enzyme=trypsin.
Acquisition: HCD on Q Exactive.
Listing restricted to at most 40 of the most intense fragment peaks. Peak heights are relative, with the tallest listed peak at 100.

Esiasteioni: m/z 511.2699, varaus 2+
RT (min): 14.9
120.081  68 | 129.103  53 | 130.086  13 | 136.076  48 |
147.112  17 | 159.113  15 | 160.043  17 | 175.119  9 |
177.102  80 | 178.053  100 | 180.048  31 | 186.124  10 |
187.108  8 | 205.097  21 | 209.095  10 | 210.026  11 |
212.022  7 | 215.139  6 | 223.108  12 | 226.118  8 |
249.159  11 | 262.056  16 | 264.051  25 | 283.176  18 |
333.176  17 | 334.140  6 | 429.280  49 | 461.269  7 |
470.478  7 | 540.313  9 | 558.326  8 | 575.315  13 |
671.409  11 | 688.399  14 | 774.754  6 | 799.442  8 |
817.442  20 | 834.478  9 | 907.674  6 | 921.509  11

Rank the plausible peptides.
GFEINKGEK
How sure: secure

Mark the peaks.
  120.081 immonium F
  129.103 y1-18
  130.086 y1-17
  147.112 y1
  177.102 a2
  205.097 b2
  333.176 y3
  334.140 b3
  461.269 y4
  575.315 y5
  688.399 y6
  817.442 y7

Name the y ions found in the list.
y1, y3, y4, y5, y6 and y7.

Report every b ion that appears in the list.
b2 and b3.

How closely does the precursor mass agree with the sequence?
The calculated value is m/z 511.2693, and the resulting error is +1.2 ppm.

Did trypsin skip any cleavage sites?
1 missed, following K6.